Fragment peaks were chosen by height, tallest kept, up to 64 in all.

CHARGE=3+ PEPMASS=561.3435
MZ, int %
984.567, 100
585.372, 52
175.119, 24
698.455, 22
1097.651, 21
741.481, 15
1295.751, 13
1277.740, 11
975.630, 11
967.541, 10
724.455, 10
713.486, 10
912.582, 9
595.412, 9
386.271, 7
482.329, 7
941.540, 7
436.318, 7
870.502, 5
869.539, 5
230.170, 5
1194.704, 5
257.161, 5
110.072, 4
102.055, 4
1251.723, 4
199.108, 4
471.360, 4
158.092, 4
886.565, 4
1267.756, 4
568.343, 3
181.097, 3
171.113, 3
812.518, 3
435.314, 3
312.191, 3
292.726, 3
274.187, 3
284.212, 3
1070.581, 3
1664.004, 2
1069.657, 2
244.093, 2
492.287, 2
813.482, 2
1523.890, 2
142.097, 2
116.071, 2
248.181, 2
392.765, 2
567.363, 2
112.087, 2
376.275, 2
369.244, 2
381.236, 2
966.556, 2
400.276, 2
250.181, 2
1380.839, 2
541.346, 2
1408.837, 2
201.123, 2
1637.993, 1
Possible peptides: {"(+229.16)-RLIEAGDLPTIVR": "99%"}
Mass error: -0.2 ppm
Cleavages seen: 12 of 12
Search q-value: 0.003
Specificity: one end was not made by the enzyme
Peak identities:
  984.567 b7
  585.372 y5
  175.119 y1
  698.455 y6
  1097.651 b8
  741.481 b4
  1295.751 b10
  1277.740 b10-H2O
  967.541 b7-NH3
  724.455 b4-NH3
  713.486 a4
  595.412 b3-NH3
  386.271 b1
  482.329 b2-NH3
  941.540 y9
  870.502 y8
  869.539 b6
  230.170 whole tag
  1194.704 b9
  257.161 y2-NH3
  102.055 imm. E
  199.108 int. PT
  471.360 a2
  158.092 y1-NH3
  1267.756 a10
  568.343 y5-NH3
  181.097 int. PT-H2O
  171.113 int. PT-CO
  812.518 b5
  312.191 int. LPT
  274.187 y2
  1070.581 y10
  1069.657 a8
  244.093 int. AGD
  813.482 y7
  567.363 y5-H2O
  112.087 imm. R-NH3
  966.556 b7-H2O
  250.181 b2(2+)
  1380.839 a11
  1408.837 b11

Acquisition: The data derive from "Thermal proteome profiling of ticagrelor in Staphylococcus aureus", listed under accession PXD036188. Sample species: Staphylococcus aureus. Sample details: tmt mix: ticagrelor doses and temperatures (2D thermal proteome profiling). Cleavage enzyme: trypsin. Note that the instrument was Q Exactive.